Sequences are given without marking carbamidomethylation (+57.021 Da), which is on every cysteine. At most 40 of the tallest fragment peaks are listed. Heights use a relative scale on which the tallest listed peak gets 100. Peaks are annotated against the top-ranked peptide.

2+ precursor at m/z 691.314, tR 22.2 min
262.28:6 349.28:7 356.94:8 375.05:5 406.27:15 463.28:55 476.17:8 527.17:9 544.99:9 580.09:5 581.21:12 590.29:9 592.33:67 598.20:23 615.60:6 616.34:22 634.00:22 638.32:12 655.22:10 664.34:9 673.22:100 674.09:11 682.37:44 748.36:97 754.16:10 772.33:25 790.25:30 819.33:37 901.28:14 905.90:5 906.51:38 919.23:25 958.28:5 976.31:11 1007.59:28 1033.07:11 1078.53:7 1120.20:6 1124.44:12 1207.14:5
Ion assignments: 262.28 = y(2), 349.28 = y(3), 356.94 = b(4)-H2O, 375.05 = b(4), 406.27 = y(4), 463.28 = y(5), 476.17 = b(5), 544.99 = b(6)-H2O, 581.21 = y(13)-H2O^2+, 590.29 = y(13)^2+, 592.33 = y(6), 616.34 = b(7)-H2O, 634.00 = y(14)^2+ or b(7), 673.22 = b(8)-H2O, 674.09 = b(8)-H2O M+1, 682.37 = precursor-H2O^2+, 748.36 = y(8), 772.33 = b(9)-H2O, 790.25 = b(9), 819.33 = y(9), 901.28 = b(10)-H2O, 906.51 = y(10), 919.23 = b(10), 958.28 = b(11)-H2O, 976.31 = b(11), 1007.59 = y(11), 1078.53 = y(12), 1120.20 = b(13)
Top hit: DSTATSAGVEGGSSR [0.99]
Formula: C52H88N18O26 | Monoisotopic mass: 1380.6117 Da | Explained intensity: 86% | Bond coverage: 11 of 14 | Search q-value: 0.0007 | Protein match: Major ampullate spidroin 1D variant 1 (MaSp1D1, A0A8X6QZ34) | Location: 1216-1230 | Protein's organism: Nephila pilipes | Residues the ladder does not order: D1-S2, G8-V9, S14-R15

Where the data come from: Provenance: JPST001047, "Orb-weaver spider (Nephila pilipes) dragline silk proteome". The sample analysed here came from Nephila pilipes. Proteomic characterisation of dragline silk from the orb-weaver spider Nephila pilipes. Three silk samples were each analysed in three repeated injections; there are no experimental groups. Conditions of this sample: material: dragline silk. Proteins were subjected to digestion with trypsin. Spectra from LTQ Orbitrap. Low-resolution MS/MS; allow 0.5 m/z on fragment masses.